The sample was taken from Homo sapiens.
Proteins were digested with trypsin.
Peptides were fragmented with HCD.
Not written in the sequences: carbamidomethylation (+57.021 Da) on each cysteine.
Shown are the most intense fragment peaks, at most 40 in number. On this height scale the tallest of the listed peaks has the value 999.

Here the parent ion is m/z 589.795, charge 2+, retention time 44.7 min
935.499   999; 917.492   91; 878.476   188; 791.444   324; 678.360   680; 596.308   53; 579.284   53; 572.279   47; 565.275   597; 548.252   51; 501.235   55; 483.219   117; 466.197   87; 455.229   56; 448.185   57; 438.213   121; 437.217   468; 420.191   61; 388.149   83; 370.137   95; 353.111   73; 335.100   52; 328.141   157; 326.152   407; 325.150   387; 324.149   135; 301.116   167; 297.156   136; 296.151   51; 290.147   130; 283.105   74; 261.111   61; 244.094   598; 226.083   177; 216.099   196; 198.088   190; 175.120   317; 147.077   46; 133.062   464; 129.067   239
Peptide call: N(+0.98)QGSLLQFDR 0.90; NQ(+0.98)GSLLQFDR 0.05
Molecular formula: C50H79N15O18
Intensity explained: 66%
From protein: Pleckstrin homology domain-containing family G member 7 (PLEKHG7, Q6ZR37)
Residues: 30-39
Organism: Homo sapiens
Stretches of unproven order: N1-Q2
Explained peaks, taking the likeliest candidate: y(8) (935.499); y(5) (678.360); b(2) (244.094); y(4) (565.275); y(3) (437.217); y(6) (791.444); y(1) (175.120); a(2) (216.099); y(7) (878.476); b(2)-H2O (226.083); b(3) (301.116); y(2) (290.147); b(5)-H2O (483.219); b(4)-H2O (370.137); y(8)-H2O (917.492); b(4) (388.149); b(3)-H2O (283.105); y(3)-NH3 (420.191); b(5) (501.235); b(6)-H2O (596.308); y(4)-NH3 (548.252)